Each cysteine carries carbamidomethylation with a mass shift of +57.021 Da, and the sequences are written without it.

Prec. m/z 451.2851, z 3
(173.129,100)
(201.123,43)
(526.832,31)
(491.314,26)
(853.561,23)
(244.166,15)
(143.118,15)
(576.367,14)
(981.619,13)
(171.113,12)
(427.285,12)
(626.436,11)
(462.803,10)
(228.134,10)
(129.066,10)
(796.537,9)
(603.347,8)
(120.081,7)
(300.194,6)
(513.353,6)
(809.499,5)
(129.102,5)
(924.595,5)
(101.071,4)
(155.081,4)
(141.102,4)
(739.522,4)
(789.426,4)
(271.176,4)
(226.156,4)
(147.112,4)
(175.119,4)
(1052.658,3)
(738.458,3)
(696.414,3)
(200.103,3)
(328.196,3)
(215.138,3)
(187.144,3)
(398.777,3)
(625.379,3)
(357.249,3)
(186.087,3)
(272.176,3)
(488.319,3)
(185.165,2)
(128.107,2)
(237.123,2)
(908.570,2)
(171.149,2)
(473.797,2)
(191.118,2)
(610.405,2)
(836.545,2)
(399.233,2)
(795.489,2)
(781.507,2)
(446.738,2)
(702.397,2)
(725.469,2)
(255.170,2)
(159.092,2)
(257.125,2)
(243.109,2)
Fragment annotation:
173.129,a2
201.123,b2
526.832,y11^2
491.314,y10^2
853.561,y8
244.166,y2
143.118,internal VA-CO
576.367,y12^2
981.619,y10
171.113,internal VA
427.285,y8^2
626.436,y5
462.803,y9^2
228.134,internal VAG
129.066,internal AG
796.537,y7
300.194,b3
513.353,y4
129.102,y1-H2O
924.595,y9
101.071,internal AG-CO
739.522,y6
226.156,y2-H2O
147.112,y1
1052.658,y11
200.103,internal AGA
398.777,y7^2
357.249,y3
186.087,internal GAG
257.125,internal AGAG
243.109,internal GAGG
Peptide call: SLVAGAGGLLRLPK [0.99]
PTMs: none
Elemental formula: C61H110N18O16
Matched intensity: 81%
Backbone bonds with an ion: 12 of 13
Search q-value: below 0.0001
Protein's organism: Frankia alni
Observed mass: 1350.833 Da
Order not shown by the fragments: S1-L2

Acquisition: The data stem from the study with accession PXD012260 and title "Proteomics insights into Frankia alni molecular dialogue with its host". Sample origin: Frankia alni ACN14a. Experimental condition: strain: ACN14a. The proteins had been digested by trypsin. Analysis was carried out on Q Exactive.